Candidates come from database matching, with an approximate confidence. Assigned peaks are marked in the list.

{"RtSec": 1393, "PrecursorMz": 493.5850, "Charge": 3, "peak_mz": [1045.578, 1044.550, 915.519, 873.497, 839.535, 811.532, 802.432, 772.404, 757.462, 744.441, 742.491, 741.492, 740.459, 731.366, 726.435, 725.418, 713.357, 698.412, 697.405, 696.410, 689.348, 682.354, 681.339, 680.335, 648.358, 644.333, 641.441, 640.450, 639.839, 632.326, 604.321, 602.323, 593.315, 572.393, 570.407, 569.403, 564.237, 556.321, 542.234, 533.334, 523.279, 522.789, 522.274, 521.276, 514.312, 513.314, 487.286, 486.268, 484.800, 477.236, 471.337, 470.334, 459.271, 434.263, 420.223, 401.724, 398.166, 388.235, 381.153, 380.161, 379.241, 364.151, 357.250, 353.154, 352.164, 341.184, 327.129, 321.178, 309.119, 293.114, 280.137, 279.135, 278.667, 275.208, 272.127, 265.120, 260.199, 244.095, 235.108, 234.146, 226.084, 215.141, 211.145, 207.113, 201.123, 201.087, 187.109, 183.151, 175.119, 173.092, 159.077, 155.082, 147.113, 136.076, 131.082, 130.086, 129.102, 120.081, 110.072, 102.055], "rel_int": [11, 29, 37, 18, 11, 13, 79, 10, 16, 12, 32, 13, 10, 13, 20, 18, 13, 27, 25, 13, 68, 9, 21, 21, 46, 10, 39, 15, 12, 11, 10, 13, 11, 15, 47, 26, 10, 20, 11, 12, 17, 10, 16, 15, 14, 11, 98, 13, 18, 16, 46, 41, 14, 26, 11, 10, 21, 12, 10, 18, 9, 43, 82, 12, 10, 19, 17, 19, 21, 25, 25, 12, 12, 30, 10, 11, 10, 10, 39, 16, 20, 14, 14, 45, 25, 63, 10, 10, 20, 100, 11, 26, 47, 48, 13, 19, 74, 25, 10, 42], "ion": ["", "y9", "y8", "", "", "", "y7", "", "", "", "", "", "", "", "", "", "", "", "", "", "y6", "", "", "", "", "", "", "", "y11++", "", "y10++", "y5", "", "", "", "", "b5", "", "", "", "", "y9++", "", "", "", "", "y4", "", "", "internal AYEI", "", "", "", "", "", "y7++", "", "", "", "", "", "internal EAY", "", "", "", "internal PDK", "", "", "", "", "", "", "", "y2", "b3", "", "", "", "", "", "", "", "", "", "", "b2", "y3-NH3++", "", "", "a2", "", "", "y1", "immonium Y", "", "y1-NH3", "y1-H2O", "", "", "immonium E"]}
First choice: AEAYEILSDPDKK (confident, 99%)
PTMs: none | Formula: C65H103N15O24 | Calculated monoisotopic mass: 1477.7300 Da | Matched intensity: 38% | Protein's organism: Cellulophaga lytica | Neutral mass: 1477.733 Da | Peptide ends: one end was not made by the enzyme | Stretches of unproven order: A1-E2, P10-D11

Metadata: The study covers Cellulophaga lytica and Pseudosulfitobacter pseudonitzschiae. Sample details: material: cells from agar colonies; medium: RMAR agar (1.2% agar). Proteolysis was carried out with trypsin. Fragmentation: HCD; instrument: Orbitrap Exploris 480.